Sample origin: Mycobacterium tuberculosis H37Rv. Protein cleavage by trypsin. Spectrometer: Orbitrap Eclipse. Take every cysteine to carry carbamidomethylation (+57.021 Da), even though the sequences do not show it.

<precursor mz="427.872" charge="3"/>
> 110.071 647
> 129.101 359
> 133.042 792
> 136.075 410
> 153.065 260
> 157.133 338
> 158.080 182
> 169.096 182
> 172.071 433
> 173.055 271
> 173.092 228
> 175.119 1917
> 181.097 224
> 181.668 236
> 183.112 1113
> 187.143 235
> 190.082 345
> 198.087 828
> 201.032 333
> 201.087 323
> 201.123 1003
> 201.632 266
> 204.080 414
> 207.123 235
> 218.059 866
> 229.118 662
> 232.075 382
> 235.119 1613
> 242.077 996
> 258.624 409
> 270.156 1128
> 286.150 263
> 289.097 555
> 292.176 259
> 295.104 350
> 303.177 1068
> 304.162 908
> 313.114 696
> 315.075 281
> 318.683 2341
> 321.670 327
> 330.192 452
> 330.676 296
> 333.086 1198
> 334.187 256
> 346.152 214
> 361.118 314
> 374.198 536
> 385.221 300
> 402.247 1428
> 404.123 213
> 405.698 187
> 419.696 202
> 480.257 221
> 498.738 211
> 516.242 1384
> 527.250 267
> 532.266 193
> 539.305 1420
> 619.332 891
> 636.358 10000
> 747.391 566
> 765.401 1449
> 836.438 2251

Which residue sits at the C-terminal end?
Arginine (R).

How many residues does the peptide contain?
Residue count: 11.

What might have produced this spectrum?
LDGCAEPHVQR (99%)

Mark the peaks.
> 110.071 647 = immonium H
> 129.101 359 = none
> 133.042 792 = immonium C(cam)
> 136.075 410 = none
> 153.065 260 = none
> 157.133 338 = none
> 158.080 182 = none
> 169.096 182 = none
> 172.071 433 = none
> 173.055 271 = internal DG
> 173.092 228 = internal AE-CO
> 175.119 1917 = y(1)
> 181.097 224 = none
> 181.668 236 = none
> 183.112 1113 = none
> 187.143 235 = none
> 190.082 345 = none
> 198.087 828 = none
> 201.032 333 = none
> 201.087 323 = internal AE
> 201.123 1003 = a(2)
> 201.632 266 = none
> 204.080 414 = internal CA-CO
> 207.123 235 = internal PH-CO
> 218.059 866 = internal GC
> 229.118 662 = b(2)
> 232.075 382 = internal CA
> 235.119 1613 = internal PH
> 242.077 996 = none
> 258.624 409 = none
> 270.156 1128 = y(4)++
> 286.150 263 = y(2)-NH3
> 289.097 555 = internal GCA
> 292.176 259 = none
> 295.104 350 = none
> 303.177 1068 = y(2)
> 304.162 908 = none
> 313.114 696 = none
> 315.075 281 = none
> 318.683 2341 = y(5)++
> 321.670 327 = none
> 330.192 452 = none
> 330.676 296 = none
> 333.086 1198 = internal DGC
> 334.187 256 = internal PHV
> 346.152 214 = none
> 361.118 314 = internal CAE
> 374.198 536 = y(6)-H2O++
> 385.221 300 = y(3)-NH3
> 402.247 1428 = y(3)
> 404.123 213 = internal DGCA
> 405.698 187 = none
> 419.696 202 = none
> 480.257 221 = none
> 498.738 211 = y(8)++
> 516.242 1384 = none
> 527.250 267 = y(9)++
> 532.266 193 = none
> 539.305 1420 = y(4)
> 619.332 891 = y(5)-NH3
> 636.358 10000 = y(5)
> 747.391 566 = y(6)-H2O
> 765.401 1449 = y(6)
> 836.438 2251 = y(7)

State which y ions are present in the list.
y1, y2, y3, y4, y5, y6, y7, y8 and y9.

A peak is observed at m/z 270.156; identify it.
The peak at m/z 270.156 comes from y(4)++, that is, the last 4 residues (HVQR), charge 2+.